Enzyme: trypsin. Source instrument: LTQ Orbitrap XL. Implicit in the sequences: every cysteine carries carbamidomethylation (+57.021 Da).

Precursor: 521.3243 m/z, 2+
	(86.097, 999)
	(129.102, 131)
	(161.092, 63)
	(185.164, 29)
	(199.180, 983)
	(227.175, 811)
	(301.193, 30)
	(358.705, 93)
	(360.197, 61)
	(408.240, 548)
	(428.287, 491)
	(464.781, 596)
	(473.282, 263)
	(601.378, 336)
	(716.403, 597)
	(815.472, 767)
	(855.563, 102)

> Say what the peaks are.
y3 +NAR 360.20 | y4 +L 473.28 | y5 +K 601.38 | y5^2+ 301.19 | y6 +D 716.40 | y6^2+ 358.71 | y7 +V 815.47 | y7^2+ 408.24 | y8^2+ +L 464.78 | b2 +IL 227.18 | a2 199.18 | Imm-L/I 86.10

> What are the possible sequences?
#1 ILVDKLNAR | high, 99%

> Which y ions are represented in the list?
y3, y4, y5, y6, y7 and y8.

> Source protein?
Thioredoxin reductase (trxB, Q88PR2), residues 186 to 194.

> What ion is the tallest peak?
m/z 86.097, ion Imm-L/I, the immonium ion of leucine or isoleucine.

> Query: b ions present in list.
b2.